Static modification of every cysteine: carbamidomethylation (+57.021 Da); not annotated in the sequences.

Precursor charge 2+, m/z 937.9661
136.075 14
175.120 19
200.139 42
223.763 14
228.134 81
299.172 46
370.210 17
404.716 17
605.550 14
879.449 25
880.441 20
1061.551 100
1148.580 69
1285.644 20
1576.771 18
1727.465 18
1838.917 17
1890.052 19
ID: NLAAEDLSPQAMTETKR [0.90]
PTMs: none | Monoisotopic mass: 1873.9204 Da | Source protein: Putative chaperonin Hsp60/Cpn60/TCP-1 (NVIE_014730, A0A060HGG3) | Location: 508-524 | Species: Nitrososphaera viennensis
Peak identities: 1061.551 is y(9); 228.134 is b(2); 1148.580 is y(10); 299.172 is b(3); 200.139 is a(2); 175.120 is y(1); 1576.771 is y(14); 370.210 is b(4)

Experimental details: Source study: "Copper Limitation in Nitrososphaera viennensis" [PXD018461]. Sampled organism(s): Nitrososphaera viennensis EN76. Sample details: strain: EN76; material: cells; treatment: copper limitation (TETA chelator); time: 13 days; extract: TRIzol protein extract. Enzyme: trypsin. Measured on Q Exactive Plus. Fragment m/z values are singly charged equivalents where a charge could be assigned, and as recorded otherwise.